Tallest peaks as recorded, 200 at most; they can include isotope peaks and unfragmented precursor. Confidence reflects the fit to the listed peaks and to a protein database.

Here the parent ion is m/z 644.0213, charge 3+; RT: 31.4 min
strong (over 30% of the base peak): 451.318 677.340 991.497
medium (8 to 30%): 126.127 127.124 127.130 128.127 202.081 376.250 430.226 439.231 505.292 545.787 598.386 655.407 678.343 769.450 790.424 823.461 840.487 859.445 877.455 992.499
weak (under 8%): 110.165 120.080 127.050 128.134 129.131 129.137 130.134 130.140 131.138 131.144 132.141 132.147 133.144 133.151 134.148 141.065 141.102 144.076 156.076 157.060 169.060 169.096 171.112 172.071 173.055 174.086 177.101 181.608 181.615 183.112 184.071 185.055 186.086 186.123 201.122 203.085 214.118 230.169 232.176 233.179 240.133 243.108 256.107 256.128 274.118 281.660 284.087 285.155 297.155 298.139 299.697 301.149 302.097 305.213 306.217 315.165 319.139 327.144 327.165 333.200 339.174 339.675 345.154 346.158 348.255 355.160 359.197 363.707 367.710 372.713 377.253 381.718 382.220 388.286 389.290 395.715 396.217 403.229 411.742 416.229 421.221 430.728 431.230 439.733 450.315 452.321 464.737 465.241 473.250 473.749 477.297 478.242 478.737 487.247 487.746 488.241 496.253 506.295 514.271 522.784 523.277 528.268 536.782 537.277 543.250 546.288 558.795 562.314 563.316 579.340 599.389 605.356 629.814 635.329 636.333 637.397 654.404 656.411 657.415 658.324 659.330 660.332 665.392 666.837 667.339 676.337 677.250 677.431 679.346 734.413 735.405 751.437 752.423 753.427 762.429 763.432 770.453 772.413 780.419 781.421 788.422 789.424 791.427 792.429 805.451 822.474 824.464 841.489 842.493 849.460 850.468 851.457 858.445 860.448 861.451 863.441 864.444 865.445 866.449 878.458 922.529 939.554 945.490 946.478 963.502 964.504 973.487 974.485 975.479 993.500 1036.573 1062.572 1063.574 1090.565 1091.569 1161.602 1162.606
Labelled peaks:
- 451.318: y1
- 598.386: y2
- 299.697: y2^2+
- 655.407: y3
- 769.450: y4
- 840.487: y5
- 939.554: y6
- 376.250: b1
- 505.292: b2
- 562.314: b3
- 677.340: b4
- 790.424: b5
- 877.455: b6
- 991.497: b7
- 1090.565: b8
- 1161.602: b9
- 637.397: y3-H2O
- 751.437: y4-H2O
- 752.423: y4-NH3
- 823.461: y5-NH3
- 922.529: y6-NH3
- 1036.573: y7-NH3
- 659.330: b4-H2O
- 772.413: b5-H2O
- 859.445: b6-H2O
- 973.487: b7-H2O
- 348.255: a1
- 477.297: a2
- 762.429: a5
- 849.460: a6
- 963.502: a7
- 1062.572: a8
- 144.076: internal NG-CO
- 171.112: internal VA
- 172.071: internal NG
- 173.055: internal GD
- 174.086: internal SN-CO
- 183.112: internal IS-H2O
- 184.071: internal SN-H2O
- 186.086: internal AN
- 186.123: internal NV-CO
- 201.122: internal IS
- 202.081: internal SN
- 214.118: internal NV
- 243.108: internal ANG
- 284.087: internal EGD-H2O
- 285.155: internal NVA
- 297.155: internal ISN-H2O
- 301.149: internal SNV
- 302.097: internal EGD
- 315.165: internal ISN
- 319.139: internal NGF
- 120.080: F immonium
- 305.213: cleaved tag
- 126.127: reporter ion
- 127.124: reporter ion
- 127.130: reporter ion
- 128.127: reporter ion
- 128.134: reporter ion
- 129.131: reporter ion
- 129.137: reporter ion
- 130.134: reporter ion
- 130.140: reporter ion
- 131.138: reporter ion
- 131.144: reporter ion
- 132.141: reporter ion
- 132.147: reporter ion
- 133.144: reporter ion
- 133.151: reporter ion
- 134.148: reporter ion
- 203.085: internal SN 13C
- 306.217: cleaved tag 13C
- 377.253: b1 13C
- 452.321: y1 13C
- 506.295: b2 13C
- 563.316: b3 13C
- 599.389: y2 13C
- 656.411: y3 13C
- 657.415: y3 13C2
- 660.332: b4-H2O 13C
- 678.343: b4 13C
- 679.346: b4 13C2
- 753.427: y4-NH3 13C
- 763.432: a5 13C
- 770.453: y4 13C
- 791.427: b5 13C
- 792.429: b5 13C2
- 824.464: y5-NH3 13C
- 841.489: y5 13C
- 842.493: y5 13C2
- 850.468: a6 13C
- 860.448: b6-H2O 13C
- 861.451: b6-H2O 13C2
- 878.458: b6 13C
- 964.504: a7 13C
- 974.485: b7-H2O 13C
- 992.499: b7 13C
- 993.500: b7 13C2
- 1063.574: a8 13C
- 1091.569: b8 13C
- 1162.606: b9 13C
Assignment: (tmtpro)-AEGDISNVANGFK(tmtpro) (99%)
Chemical formula: C72[13C]14H138N18[15N]4O27
Precursor mass error: -1.7 ppm
Share of listed intensity explained: 80%
Bond coverage: 12 of 12
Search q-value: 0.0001
Protein match: Ataxin-10 (ATXN10, Q9UBB4)
Position in protein: 359-371
Organism: Homo sapiens
Observed mass: 1929.042 Da
Order not fixed by the main ion series: none

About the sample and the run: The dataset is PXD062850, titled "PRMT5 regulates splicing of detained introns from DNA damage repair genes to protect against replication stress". The sample was sourced from Homo sapiens. Urea lysis, reduction and alkylation, chloroform-methanol precipitation, LysC/trypsin digestion, TMT labelling, basic pH reversed-phase fractionation (96 concatenated to 24, 12 analysed), LC-MS/MS on Orbitrap Eclipse. Experimental condition: material: Merkel cell carcinoma cells. Peptides were generated by digestion with trypsin. Run on Orbitrap Eclipse, fragmented with HCD.